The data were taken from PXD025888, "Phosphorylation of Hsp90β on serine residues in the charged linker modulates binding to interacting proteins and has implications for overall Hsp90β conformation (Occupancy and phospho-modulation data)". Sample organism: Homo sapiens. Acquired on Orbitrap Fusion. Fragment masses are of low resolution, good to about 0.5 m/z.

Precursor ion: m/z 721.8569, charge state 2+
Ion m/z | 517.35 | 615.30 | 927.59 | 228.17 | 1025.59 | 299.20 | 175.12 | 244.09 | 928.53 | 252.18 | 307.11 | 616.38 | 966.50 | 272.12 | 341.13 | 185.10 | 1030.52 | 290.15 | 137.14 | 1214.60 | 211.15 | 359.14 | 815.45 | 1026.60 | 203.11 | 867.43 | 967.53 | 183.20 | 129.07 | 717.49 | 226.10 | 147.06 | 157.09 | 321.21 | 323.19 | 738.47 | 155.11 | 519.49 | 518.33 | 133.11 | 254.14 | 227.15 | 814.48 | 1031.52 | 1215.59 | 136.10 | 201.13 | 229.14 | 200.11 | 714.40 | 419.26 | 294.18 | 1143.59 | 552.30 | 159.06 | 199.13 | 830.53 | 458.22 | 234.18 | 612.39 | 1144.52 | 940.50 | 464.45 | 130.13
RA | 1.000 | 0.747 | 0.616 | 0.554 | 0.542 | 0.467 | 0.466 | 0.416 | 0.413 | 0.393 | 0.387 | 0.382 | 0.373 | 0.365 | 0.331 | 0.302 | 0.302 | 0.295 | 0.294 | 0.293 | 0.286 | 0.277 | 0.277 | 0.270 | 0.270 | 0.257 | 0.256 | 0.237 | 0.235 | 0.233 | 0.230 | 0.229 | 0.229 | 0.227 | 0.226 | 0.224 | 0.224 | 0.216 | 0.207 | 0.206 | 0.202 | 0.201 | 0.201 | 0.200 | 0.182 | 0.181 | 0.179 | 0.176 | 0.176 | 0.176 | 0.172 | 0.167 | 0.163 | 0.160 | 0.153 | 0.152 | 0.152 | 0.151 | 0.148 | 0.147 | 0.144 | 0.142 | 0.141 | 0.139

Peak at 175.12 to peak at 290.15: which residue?
Measured gap 115.03 versus residue mass 115.03: a match to aspartate (D).

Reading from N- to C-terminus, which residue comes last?
It is lysine (K).

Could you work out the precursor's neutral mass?
It comes to 1441.699 Da, via (m/z − 1.00728) × 2.

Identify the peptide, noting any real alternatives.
{"SSDQPLTVPVS(ph)PK(+8)": "firm"}

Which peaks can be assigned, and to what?
y1-H2O (137.14) | a2 (147.06) | y1 (155.11) | b2-H2O (157.09) | b2 (175.12) | y2-H2O (234.18) | y2 (252.18) | b3-H2O (272.12) | b3 (290.15) | y3-H3PO4 (321.21) | y3 (419.26) | y5-H3PO4 (517.35) | y4 (518.33) | y5 (615.30) | y6 (714.40) | y7-H3PO4 (717.49) | y7 (815.45) | y8-H3PO4 (830.53) | y9-H3PO4 (927.59) | y8 (928.53) | y9 (1025.59) | y9 iso1 (1026.60)

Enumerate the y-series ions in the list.
y1, y2, y3, y4, y5, y6, y7, y8 and y9.